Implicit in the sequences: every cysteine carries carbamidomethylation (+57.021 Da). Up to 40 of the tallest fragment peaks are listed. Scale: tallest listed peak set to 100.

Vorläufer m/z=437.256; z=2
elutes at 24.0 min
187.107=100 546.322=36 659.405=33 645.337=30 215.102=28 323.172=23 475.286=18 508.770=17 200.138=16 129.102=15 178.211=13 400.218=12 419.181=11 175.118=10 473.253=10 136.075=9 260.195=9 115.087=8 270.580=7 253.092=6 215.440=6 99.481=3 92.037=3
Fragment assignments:
- 187.107: a2
- 546.322: y5
- 659.405: y6
- 215.102: b2
- 475.286: y4
- 129.102: y1-H2O
- 400.218: internal IASQ
- 260.195: y2
Best hit: DVIASQIK
Assignment confidence: almost certain
Molecular formula: C38H68N10O13; Bonds covered: 4 of 7; Order not shown by the fragments: D1-V2, S5-Q6, I7-K8

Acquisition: Enzyme used for proteolysis: trypsin. These are HCD spectra acquired on Orbitrap Fusion Lumos.